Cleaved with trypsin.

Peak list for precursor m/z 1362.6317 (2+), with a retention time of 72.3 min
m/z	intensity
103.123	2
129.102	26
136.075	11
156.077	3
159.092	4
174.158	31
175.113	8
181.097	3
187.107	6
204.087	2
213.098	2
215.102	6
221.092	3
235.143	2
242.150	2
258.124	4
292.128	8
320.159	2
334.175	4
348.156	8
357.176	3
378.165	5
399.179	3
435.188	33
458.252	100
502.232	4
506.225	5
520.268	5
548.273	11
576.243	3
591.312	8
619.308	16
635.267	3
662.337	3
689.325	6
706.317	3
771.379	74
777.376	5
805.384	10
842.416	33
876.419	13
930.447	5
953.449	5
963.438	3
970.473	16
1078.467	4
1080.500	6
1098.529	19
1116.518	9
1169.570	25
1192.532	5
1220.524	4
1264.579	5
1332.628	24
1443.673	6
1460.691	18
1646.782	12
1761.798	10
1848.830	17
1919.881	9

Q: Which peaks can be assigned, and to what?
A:
| m/z | ion |
|---|---|
| 458.252 | y3 +PWR |
| 771.379 | y6 +PTD |
| 842.416 | y7 +A |
| 970.473 | y8 +Q |
| 1098.529 | y9 +Q |
| 1169.570 | y10 +A |
| 1332.628 | y11 +Y |
| 1460.691 | y12 +Q |
| 1646.782 | y13 +W |
| 1761.798 | y14 +N[Deamidated] |
| 1848.830 | y15 +S |
| 1919.881 | y16 +A |
| 215.102 | b2 +DV |
| 378.165 | b3 +Y |
| 435.188 | b4 +G |
| 548.273 | b5 +I |
| 619.308 | b6 +A |
| 805.384 | b7 +W |
| 876.419 | b8 +A |
| 1264.579 | b11 +SN[Deamidated]W |
| 953.449 | y8-NH3 |
| 1443.673 | y12-NH3 |
| 187.107 | a2 |
| 591.312 | a6 |
| 221.092 | int. YG |
| 242.150 | int. GIA |
| 258.124 | int. AW |
| 292.128 | int. QY |
| 320.159 | int. VYG |
| 334.175 | int. YGI |
| 136.075 | Y immonium |
| 159.092 | W immonium |

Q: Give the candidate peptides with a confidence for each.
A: DVYGIAWASN[Deamidated]WQYAQQAPTDPWR, very strong

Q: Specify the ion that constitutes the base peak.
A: You are looking at y3 at m/z 458.252, which corresponds to the last 3 residues (PWR), charge 1+.

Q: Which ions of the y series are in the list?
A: y3, y6, y7, y8, y9, y10, y11, y12, y13, y14, y15 and y16.

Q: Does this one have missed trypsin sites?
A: There are none.

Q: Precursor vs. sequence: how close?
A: Theoretical m/z = 1362.6275, thus error = +3.1 ppm.